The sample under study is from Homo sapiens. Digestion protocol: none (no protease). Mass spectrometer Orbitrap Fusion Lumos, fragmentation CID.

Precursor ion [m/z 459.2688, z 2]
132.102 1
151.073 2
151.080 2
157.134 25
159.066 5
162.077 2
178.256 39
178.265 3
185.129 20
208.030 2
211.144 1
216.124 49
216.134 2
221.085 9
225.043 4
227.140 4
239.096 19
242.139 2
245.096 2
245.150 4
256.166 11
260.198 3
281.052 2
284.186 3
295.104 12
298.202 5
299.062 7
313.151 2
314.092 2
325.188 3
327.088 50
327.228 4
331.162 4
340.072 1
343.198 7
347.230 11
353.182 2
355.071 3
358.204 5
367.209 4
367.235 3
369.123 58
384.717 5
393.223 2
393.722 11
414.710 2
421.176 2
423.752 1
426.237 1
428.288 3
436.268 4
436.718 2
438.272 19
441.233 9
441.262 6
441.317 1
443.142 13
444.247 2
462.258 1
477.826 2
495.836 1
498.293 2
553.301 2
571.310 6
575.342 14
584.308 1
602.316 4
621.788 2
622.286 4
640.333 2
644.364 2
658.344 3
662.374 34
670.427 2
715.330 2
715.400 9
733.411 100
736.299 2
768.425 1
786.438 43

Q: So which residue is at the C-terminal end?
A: L/I, that is, leucine or isoleucine.

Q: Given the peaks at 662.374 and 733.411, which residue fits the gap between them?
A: The interval measures 71.037 and matches alanine (A), residue mass 71.037.

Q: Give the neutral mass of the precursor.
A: 916.523 Da, calculated as (m/z − 1.00728) × 2.

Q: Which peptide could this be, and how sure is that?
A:
1. ALASIDSKL, confident

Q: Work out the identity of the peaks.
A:
| m/z | ion |
|---|---|
| 132.102 | y1 |
| 157.134 | a2 |
| 185.129 | b2 |
| 216.134 | SK internal |
| 256.166 | b3 |
| 260.198 | y2 |
| 313.151 | DSK-18 internal |
| 325.188 | b4-18 |
| 331.162 | DSK internal |
| 343.198 | b4 |
| 347.230 | y3 |
| 358.204 | y7-18^2+ |
| 367.209 | y7^2+ |
| 384.717 | b8-18^2+ |
| 393.722 | b8^2+ |
| 423.752 | y8^2+ |
| 438.272 | b5-18 |
| 444.247 | y4-18 |
| 462.258 | y4 |
| 553.301 | b6-18 |
| 571.310 | b6 |
| 575.342 | y5 |
| 640.333 | b7-18 |
| 644.364 | y6-18 |
| 658.344 | b7 |
| 662.374 | y6 |
| 715.400 | y7-18 |
| 733.411 | y7 |
| 768.425 | b8-18 |
| 786.438 | b8 |

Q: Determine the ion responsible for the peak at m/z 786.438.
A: m/z 786.438 = b8; the first 8 residues (ALASIDSK), charge 1+.

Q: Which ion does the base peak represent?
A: The ion observed at m/z 733.411 is y7. It represents the last 7 residues (ASIDSKL), charge 1+.